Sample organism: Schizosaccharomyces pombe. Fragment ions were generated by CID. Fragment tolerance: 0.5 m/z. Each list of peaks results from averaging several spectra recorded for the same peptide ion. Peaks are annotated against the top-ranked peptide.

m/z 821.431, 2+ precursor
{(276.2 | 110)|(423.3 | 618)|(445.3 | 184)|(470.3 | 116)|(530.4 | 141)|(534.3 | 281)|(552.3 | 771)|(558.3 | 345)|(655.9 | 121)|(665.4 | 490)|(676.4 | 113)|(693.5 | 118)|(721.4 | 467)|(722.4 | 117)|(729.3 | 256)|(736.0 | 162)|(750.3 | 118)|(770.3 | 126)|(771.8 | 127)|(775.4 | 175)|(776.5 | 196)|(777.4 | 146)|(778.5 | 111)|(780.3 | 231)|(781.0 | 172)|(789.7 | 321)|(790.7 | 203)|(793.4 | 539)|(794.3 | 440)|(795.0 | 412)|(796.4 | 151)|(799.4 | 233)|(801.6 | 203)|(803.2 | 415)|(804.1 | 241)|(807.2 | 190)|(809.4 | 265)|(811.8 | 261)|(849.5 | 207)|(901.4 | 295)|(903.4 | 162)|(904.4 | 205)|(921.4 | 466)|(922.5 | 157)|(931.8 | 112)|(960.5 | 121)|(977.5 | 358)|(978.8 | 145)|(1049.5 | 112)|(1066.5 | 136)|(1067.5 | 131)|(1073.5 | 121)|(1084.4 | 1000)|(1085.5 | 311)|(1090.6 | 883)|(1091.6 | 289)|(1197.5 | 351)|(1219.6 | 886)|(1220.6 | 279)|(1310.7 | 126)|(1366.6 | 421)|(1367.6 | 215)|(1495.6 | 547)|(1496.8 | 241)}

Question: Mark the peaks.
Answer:
m/z 276.2: y2
m/z 423.3: y3
m/z 445.3: b4
m/z 530.4: a5
m/z 552.3: y4
m/z 558.3: b5
m/z 655.9: y10^2+
m/z 665.4: y5
m/z 721.4: b6
m/z 722.4: b6 13C
m/z 729.3: y11^2+
m/z 775.4: y6-H2O
m/z 793.4: y6
m/z 849.5: b7
m/z 903.4: y7-H2O
m/z 904.4: y7-NH3
m/z 921.4: y7
m/z 922.5: y7 13C
m/z 960.5: b8-NH3
m/z 977.5: b8
m/z 1066.5: y8-H2O
m/z 1073.5: b9-NH3
m/z 1084.4: y8
m/z 1085.5: y8 13C
m/z 1090.6: b9
m/z 1091.6: b9 13C
m/z 1197.5: y9
m/z 1219.6: b10
m/z 1220.6: b10 13C
m/z 1310.7: y10
m/z 1366.6: b11
m/z 1367.6: b11 13C
m/z 1495.6: b12

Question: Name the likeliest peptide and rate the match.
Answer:
#1 ALFLLYQQLEM[Oxidation]EK [99%]

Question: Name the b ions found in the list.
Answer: b4, b5, b6, b7, b8, b9, b10, b11 and b12.